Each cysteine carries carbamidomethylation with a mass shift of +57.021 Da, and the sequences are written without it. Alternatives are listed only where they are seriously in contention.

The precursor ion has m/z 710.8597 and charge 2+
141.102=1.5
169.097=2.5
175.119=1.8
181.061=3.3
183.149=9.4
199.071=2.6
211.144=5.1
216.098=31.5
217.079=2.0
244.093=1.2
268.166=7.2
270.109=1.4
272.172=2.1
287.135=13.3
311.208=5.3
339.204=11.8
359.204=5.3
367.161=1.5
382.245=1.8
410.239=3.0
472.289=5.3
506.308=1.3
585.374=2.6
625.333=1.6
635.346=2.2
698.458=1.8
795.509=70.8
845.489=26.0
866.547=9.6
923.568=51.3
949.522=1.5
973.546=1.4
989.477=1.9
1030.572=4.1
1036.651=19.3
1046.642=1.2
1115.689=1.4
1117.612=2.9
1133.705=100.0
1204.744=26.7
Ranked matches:
#1 TDSSGQPIEALFR: 90%
PTMs: none
Molecular formula: C61H97N17O22
Calculated monoisotopic mass: 1419.6994 Da
Precursor mass error: +3.8 ppm
Cleavages seen: 8 of 12
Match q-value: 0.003
Protein: Melanotransferrin (LOC113495295, A0A7E5VN77)
Precursor neutral mass: 1419.705 Da
Identified fragments: y1 (175.119), b2-H2O (199.071), b2 (217.079), y4 (506.308), y5 (635.346), y7 (845.489), y8 (973.546), y9 (1030.572), y10 (1117.612)

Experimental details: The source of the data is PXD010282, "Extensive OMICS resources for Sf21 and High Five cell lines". Species in the dataset: Spodoptera frugiperda and Trichoplusia ni. Conditions of this sample: strain: High Five; material: cells; extract: tryptic peptides, high pH reversed-phase prefractionated; method: MaxQuant Andromeda peak list, HCD FTMS. The protein sample was treated with trypsin for digestion. Where isotope peaks gave a fragment's charge, it was converted to its singly charged m/z.